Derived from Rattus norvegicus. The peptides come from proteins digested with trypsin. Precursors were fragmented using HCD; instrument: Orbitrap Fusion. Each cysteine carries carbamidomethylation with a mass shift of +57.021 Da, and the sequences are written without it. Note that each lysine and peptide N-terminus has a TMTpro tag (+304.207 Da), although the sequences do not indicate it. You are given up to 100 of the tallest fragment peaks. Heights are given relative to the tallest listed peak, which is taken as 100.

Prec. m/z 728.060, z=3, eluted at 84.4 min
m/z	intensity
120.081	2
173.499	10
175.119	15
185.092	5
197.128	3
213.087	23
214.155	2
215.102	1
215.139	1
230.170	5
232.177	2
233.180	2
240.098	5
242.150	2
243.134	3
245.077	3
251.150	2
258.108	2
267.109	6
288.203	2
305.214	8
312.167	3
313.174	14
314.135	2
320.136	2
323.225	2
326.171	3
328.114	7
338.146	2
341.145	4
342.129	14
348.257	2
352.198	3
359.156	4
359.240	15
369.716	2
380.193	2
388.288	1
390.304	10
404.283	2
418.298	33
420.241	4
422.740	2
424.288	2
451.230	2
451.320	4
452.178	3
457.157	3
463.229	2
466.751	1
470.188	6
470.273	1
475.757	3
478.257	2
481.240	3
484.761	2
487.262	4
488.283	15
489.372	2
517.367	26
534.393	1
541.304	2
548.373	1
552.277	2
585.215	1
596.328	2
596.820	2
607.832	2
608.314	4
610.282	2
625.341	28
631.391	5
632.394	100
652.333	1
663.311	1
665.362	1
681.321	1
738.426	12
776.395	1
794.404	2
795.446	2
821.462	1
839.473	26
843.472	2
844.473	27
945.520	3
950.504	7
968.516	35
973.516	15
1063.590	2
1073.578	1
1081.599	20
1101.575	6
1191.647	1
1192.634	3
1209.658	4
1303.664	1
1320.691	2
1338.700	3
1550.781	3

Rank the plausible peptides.
IVDPDEQLETLHEALR (very strong)

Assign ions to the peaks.
632.394: b3, 968.516: y8, 418.298: b1, 625.341: y5, 844.473: b5, 517.367: b2, 839.473: y7, 213.087: internal DP, 1081.599: y9, 973.516: b6, 359.240: y3, 488.283: y4, 175.119: y1, 342.129: internal PDE, 313.174: y5^2, 738.426: y6, 390.304: a1, 305.214: intact tag, 328.114: internal DPD, 950.504: y8-18, 470.188: internal PDEQ, 1101.575: b7, 267.109: internal HE, 185.092: internal DP-28, 240.098: internal EQ-18, 1209.658: y10, 608.314: y5-17, 420.241: y7^2, 352.198: internal TLH, 457.157: internal DPDE, 481.240: internal ETLH, 243.134: internal LE, 1192.634: y10-17, 1338.700: y11, 945.520: a6, 1550.781: y13, 197.128: internal TL-18, 245.077: internal DE, 475.757: y8-18^2, 380.193: internal LHE, 258.108: internal EQ, 451.230: internal LHEA, 288.203: y2, 338.146: internal HEA, 1320.691: y11-18, 369.716: y6^2, 251.150: internal LH, 484.761: y8^2, 320.136: internal HEA-18, 541.304: y9^2, 596.820: y10-17^2, 596.328: y10-18^2, 489.372: a2, 242.150: internal QL, 1063.590: y9-18, 214.155: internal QL-28, 1073.578: a7, 1191.647: y10-18, 470.273: y4-18, 215.139: internal TL, 821.462: y7-18, 215.102: internal VD

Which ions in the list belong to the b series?
b1, b2, b3, b5, b6 and b7.

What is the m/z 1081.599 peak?
mz=1081.599; ion=y9; description=the last 9 residues (LETLHEALR), charge 1+